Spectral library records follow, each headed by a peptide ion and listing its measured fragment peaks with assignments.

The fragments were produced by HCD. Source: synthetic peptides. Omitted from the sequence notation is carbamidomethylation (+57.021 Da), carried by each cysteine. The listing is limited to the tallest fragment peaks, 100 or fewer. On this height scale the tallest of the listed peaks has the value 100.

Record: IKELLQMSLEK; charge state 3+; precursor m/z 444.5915
120.081 2
129.103 4 y1-H2O
132.101 1
147.113 3 y1
157.134 25
173.129 1
185.129 45
197.129 3
199.180 2
201.123 1
215.139 1
225.124 2
227.176 1
228.664 1
240.134 1
242.150 1
242.186 1 b2
243.134 100
258.145 2 y2-H2O
261.144 47
262.693 4
276.156 3 y2
276.692 1
285.205 5
286.176 1
307.716 1
314.171 33
359.183 2 y6-H2O²⁺
371.230 2 b3
374.228 2
378.157 1
384.213 2
389.240 2 y3
399.218 3
426.188 2
427.255 4
435.671 2
439.290 1
456.317 1 a4
476.272 9 y4
482.261 1
484.313 5 b4
512.308 1
595.344 2
597.399 2 b5
601.331 3 y10-NH3²⁺
607.312 12 y5
609.842 5 y10²⁺
612.372 2
660.386 1
661.398 2
718.345 7 y6-NH3
725.463 2 b6
735.370 4 y6
Match probability: 99%

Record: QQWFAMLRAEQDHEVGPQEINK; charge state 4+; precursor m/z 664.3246
101.071 12 a1
110.071 44 immonium H
120.081 68 immonium F
129.065 25
129.102 86 y1-H2O
130.086 23 y1-NH3
136.075 17
146.092 12
147.113 38 y1
155.081 15 internal-GP
159.076 13
159.091 100 immonium W
175.119 13
183.148 19
187.071 11
191.117 11
197.128 11
201.123 11
211.144 13
212.103 14
213.086 11
215.140 16
226.118 28 internal-PQ
239.113 27 b2-H2O
240.097 42 b2-NH3
244.130 15 y2-NH3
257.124 15 b2
261.157 51 y2
300.118 12
306.159 18
355.161 12 internal-PQE
374.240 12 y3
409.151 14
426.178 25 b3-NH3
512.755 17
525.267 11
526.753 14
532.587 27
532.921 34
541.916 26
542.258 17
575.791 13 y10²⁺
576.288 17 y10²⁺ iso1
584.935 42
586.293 18
591.273 22
617.963 17
633.355 26
636.971 14
640.321 11
655.336 18
655.565 13
655.819 15
658.667 14
659.823 32 prec-H2O⁴⁺
660.074 67 prec-NH3⁴⁺
660.321 43 prec-NH3⁴⁺ iso1
669.320 20
689.014 37 y18³⁺
689.345 56 y18³⁺ iso1
712.336 17
714.352 11
728.390 24 y6
735.341 11
738.032 34 y19³⁺
738.365 81 y19³⁺ iso1
743.847 58 b12-H2O²⁺
749.350 18
755.355 24
757.851 14
758.352 17
759.417 15
780.424 12
781.869 12
785.416 60 y7
794.718 12
800.055 43 y20³⁺
807.893 13
812.391 14 b13-H2O²⁺
837.410 12
846.404 24
851.462 14
855.401 11
877.395 15 b14-NH3²⁺
884.479 43 y8
890.937 11
903.442 13
916.502 14
919.920 16
926.438 13 b15-H2O²⁺
948.452 14
1012.978 19
1013.516 31 y9
1033.000 11 y18²⁺
1033.505 16 y18²⁺ iso1
1045.521 14
1062.502 18
1069.512 14
1144.608 17
1231.646 13
Match probability: 99%

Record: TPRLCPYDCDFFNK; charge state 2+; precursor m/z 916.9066
113.612 1
126.549 1
129.101 6 y1-H2O
145.933 1
147.113 3 y1
172.179 1
208.751 3
225.547 3
244.128 2 y2-NH3
261.155 13 y2
270.160 2
305.440 3
317.176 2
349.452 3
408.225 6 y3
526.339 3
555.290 17 y4
628.328 8 b5
634.954 3
713.292 3 b11²⁺
786.840 9 b12²⁺
817.855 8 y12²⁺
830.349 18 y6
831.341 4
835.344 3 b13-NH3²⁺
843.862 8 b13²⁺
852.856 3
853.377 3
863.420 3
863.907 5
866.387 3 y13²⁺
871.412 4 b7-NH3
871.901 4
872.445 4
874.440 3
886.916 3
888.429 5 b7
889.475 3
893.905 3
894.443 7
894.894 100
898.438 7
899.401 7
899.888 3
907.424 8
907.911 32 prec-H2O²⁺
908.394 50 prec-NH3²⁺
925.236 3
937.785 2
945.410 3
945.965 3
1003.466 24 b8
1039.225 3
1205.510 5 y9
1268.688 3
1278.540 15 b10
1365.545 3 y10
1387.714 3
1425.606 10 b11
1446.801 3
1478.665 3
1572.657 10 b12
1573.691 5
1681.337 3
1758.916 3
Match probability: 99%

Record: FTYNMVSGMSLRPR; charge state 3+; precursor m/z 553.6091
120.081 15 immonium F
129.102 2
136.076 6 immonium Y
176.107 5
221.128 22 a2
231.114 2 b2-H2O
237.123 1
249.123 23 b2
278.114 2 internal-YN
326.116 3
388.164 2
394.176 5 b3-H2O
408.729 3 y7²⁺
452.245 15 y8²⁺
470.904 7 y12³⁺
482.270 4
501.779 30 y9²⁺
504.586 3 y13³⁺
509.205 1 b4-NH3
521.299 1
525.795 1
526.223 2
534.917 1
538.603 2
541.935 2
544.298 3
547.296 2
547.606 22 prec-H2O³⁺
547.939 26 prec-NH3³⁺
567.299 20 y10²⁺
581.271 1
615.806 1 y11-NH3²⁺
624.321 39 y11²⁺
629.803 1
637.328 1
640.244 1 b5-NH3
657.266 2 b5
688.375 2
696.403 1
696.914 1
697.332 4 y12-NH3²⁺
705.853 100 y12²⁺
711.330 1
723.883 2
747.369 2 y13-H2O²⁺
753.387 1
756.376 23 y13²⁺
761.366 2
761.865 4
851.458 1
904.478 2
Match probability: 99%

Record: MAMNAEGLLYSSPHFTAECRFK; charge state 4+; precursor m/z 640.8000
110.071 32 immonium H
120.081 29 immonium F
127.086 13
129.102 31 y1-H2O
130.069 18
130.086 7 y1-NH3
136.076 100 immonium Y
141.066 6
143.118 14 internal-GL-CO
147.113 13 y1
157.134 7
158.092 11 internal-NA-CO
166.062 14
169.061 6
171.113 8 internal-GL
173.128 6
175.090 51 a2
183.149 8
186.087 17 internal-NA
199.181 13 internal-LL-CO
201.068 9
203.085 39 b2
205.099 7
207.124 15 internal-PH-CO
223.107 8
227.175 11 internal-LL
233.093 13
235.119 60 internal-PH
246.090 23 internal-MN
249.159 25
257.139 8 internal-HF-CO
258.108 12 internal-AEG
272.106 8
277.155 9 y2-NH3
284.196 9 internal-GLL
285.134 16 internal-HF
300.156 10 internal-EGL
304.140 8 internal-SPH-H2O
310.212 7
315.130 8 internal-NAE
317.127 24 internal-AMN
320.124 7
322.149 8 internal-SPH
328.222 8
334.125 8 b3
372.152 8 internal-NAEG
381.187 7
382.189 10 internal-PHF
388.163 13 internal-AMNA
409.185 9 internal-SSPH
448.171 7 b4
502.178 7 b5-NH3
519.204 12 b5
534.243 9
557.204 10
572.250 11
582.766 7
589.279 7 y9-H2O²⁺
589.780 9 y9-NH3²⁺
598.288 58 y9²⁺
599.277 10
603.280 10
610.315 33 y4
612.248 7
637.807 8 y10-H2O²⁺
638.309 12 y16³⁺
646.813 86 y10²⁺
670.294 13
681.322 7 y17³⁺
688.236 16 b7-NH3
690.333 19 y11²⁺
691.327 10
705.263 13 b7
707.325 7
716.344 7
724.840 6 y12-H2O²⁺
725.333 12 y12-NH3²⁺
733.844 52 y12²⁺
739.353 18 y5
751.838 7 b14²⁺
783.344 15
801.330 9 b8-NH3
806.368 14 y13-H2O²⁺
810.390 32 y6
815.377 69 y13²⁺
871.921 26 y14²⁺
872.420 34 y14²⁺ iso1
894.418 10 y7-NH3
911.440 83 y7
930.411 13
931.429 9 b9
956.966 9 y16²⁺
957.464 14 y16²⁺ iso1
1041.480 12 y8-NH3
1058.508 94 y8
1195.577 23 y9
1196.562 18
1292.619 34 y10
1379.645 6 y11
1466.680 10 y12
Match probability: 99%

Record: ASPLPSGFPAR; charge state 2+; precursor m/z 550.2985
115.087 1
120.081 2 immonium F
131.082 2 a2
136.076 1
159.077 3 b2
183.149 16 internal-PL-CO
185.129 1
207.113 1
211.144 19 internal-PL
227.139 1
235.108 1
238.119 12 b3-H2O
256.130 11 b3
298.176 2 internal-SPL
298.214 2
300.155 1
341.218 10 a4
343.208 2 y3
351.203 1 b4-H2O
366.195 44 y7²⁺
369.212 10 b4
422.736 2 y8²⁺
446.237 1
471.264 25 y9²⁺
493.793 5
514.783 3 y10²⁺
540.804 1
541.296 5 prec-H2O²⁺
547.302 3 y5
574.297 1
622.374 2
634.330 4 y6
731.384 100 y7
751.364 1
844.468 3 y8
848.468 1
864.438 1
865.439 1
889.525 3
941.521 6 y9
Match probability: 99%